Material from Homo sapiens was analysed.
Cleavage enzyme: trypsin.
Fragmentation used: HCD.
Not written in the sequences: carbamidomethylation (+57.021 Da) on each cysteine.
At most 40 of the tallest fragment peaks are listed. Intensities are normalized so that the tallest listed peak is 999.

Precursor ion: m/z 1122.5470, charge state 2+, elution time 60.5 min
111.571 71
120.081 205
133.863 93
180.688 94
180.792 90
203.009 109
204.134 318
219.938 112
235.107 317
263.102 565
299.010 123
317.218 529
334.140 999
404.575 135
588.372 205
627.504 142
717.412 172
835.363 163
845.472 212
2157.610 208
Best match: DFAIFGFDEDLQQEGTLLGK via the M+1 peak 90%
Formula: C102H151N23O34
Calculated monoisotopic mass: 2242.0794 Da
Protein: SUN domain-containing protein 2 (SUN2, Q9UH99)
Protein's organism: Homo sapiens
Precursor neutral mass: 2243.079 Da (M+1 peak)
Order not fixed by the main ion series: D1-F2, I4-Q12, G15-L17, G19-K20
Interpreted peaks: imm(F) (120.081) | y2 (204.134) | a2 (235.107) | b2 (263.102) | y3 (317.218) | b3 (334.140) | y6 (588.372) | y7 (717.412) | y8 (845.472)